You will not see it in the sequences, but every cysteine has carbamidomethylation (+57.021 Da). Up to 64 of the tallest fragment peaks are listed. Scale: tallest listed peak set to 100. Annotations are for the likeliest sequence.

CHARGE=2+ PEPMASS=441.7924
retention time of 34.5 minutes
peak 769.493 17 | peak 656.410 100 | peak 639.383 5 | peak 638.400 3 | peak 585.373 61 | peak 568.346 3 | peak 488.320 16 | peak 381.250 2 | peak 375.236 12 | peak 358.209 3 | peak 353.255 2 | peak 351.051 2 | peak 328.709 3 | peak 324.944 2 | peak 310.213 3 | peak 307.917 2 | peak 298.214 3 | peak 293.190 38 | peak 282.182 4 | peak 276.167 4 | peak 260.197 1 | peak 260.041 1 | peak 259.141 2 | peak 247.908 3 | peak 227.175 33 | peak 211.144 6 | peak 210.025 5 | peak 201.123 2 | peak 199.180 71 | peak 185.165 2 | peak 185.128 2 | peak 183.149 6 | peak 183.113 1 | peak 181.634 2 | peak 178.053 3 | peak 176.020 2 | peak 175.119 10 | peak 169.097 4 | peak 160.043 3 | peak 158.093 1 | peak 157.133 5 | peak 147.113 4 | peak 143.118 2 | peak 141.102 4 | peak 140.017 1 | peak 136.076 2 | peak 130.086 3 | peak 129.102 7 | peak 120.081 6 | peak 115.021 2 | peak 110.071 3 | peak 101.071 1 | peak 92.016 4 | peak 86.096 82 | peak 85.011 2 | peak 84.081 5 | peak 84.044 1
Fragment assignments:
ion	m/z
y1	175.119
y2	276.167
y3	375.236
y4	488.320
y5	585.373
y5^2	293.190
y6	656.410
y6^2	328.709
y7	769.493
b2	227.175
b3	298.214
y1-17	158.093
y2-17	259.141
y3-17	358.209
y5-17	568.346
y6-18	638.400
y6-17	639.383
a2	199.180
int(AP-28)	141.102
int(IA-28)	157.133
int(AP)	169.097
int(VT-18)	183.113
int(PL-28)	183.149
int(IA)	185.128
int(VT)	201.123
int(PL)	211.144
int(IAP)	282.182
int(PLV)	310.213
int(APLV)	381.250
immonium L/I	86.096
Possible identities:
* IIAPLVTR (firm)
Mods: none; Calculated monoisotopic mass: 881.5698 Da; Mass error: +0.5 ppm; Intensity explained: 88%; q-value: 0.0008; Protein: Procollagen-lysine,2-oxoglutarate 5-dioxygenase 2 (Plod2, Q9R0B9); Location: 413-420; Protein's organism: Mus musculus; Measured neutral mass: 881.570 Da

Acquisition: This one is from Mus musculus. The protein sample was treated with trypsin for digestion. Precursors were fragmented using HCD; instrument: Orbitrap Eclipse.